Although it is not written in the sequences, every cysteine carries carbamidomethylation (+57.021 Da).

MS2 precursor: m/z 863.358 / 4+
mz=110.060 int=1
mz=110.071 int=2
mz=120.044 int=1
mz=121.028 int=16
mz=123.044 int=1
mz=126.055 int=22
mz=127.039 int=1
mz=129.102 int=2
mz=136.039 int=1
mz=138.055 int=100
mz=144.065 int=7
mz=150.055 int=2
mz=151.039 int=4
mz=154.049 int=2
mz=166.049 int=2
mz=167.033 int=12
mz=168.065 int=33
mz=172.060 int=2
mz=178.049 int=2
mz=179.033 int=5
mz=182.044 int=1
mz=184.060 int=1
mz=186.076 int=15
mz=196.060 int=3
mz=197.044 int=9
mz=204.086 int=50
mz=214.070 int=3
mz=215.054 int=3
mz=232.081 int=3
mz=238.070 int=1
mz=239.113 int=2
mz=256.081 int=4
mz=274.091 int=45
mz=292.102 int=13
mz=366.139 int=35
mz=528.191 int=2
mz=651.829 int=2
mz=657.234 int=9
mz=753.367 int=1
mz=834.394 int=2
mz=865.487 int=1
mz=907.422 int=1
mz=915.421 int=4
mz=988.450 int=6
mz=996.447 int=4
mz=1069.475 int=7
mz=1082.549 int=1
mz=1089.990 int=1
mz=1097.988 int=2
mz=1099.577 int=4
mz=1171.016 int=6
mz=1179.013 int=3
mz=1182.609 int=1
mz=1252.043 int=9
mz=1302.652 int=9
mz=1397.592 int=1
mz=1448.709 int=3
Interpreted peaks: none made
Suggested sequence: unknown
Precursor neutral mass: 3449.403 Da

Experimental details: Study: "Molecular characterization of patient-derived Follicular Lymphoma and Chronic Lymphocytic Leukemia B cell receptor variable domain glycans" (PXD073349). Material from Homo sapiens was analysed. The study characterises N-glycans occupying variable domain glycosylation sites of B cell receptors from patient-derived follicular lymphoma tumours, with chronic lymphocytic leukemia B cell clones as comparators. Immunoglobulins (IgG and IgM BCRs) were separated on gels and bands were digested and analysed by glycopeptide LC-MS; molecular dynamics relates glycan processing to site accessibility. Gel bands reduced (DTT), alkylated (iodoacetamide), in-gel trypsin digestion, optionally followed by endo Glu-C; C18 nanoHPLC (50 cm) coupled to Orbitrap Exploris 480, DDA Top20 HCD with HexNAc oxonium (204.087) triggered stepped-energy MS2. The sample: material: B cell receptor immunoglobulin (gel band); isotype: IgM. Protease for the digest: Glu-C. Acquisition was done on Orbitrap Exploris 480.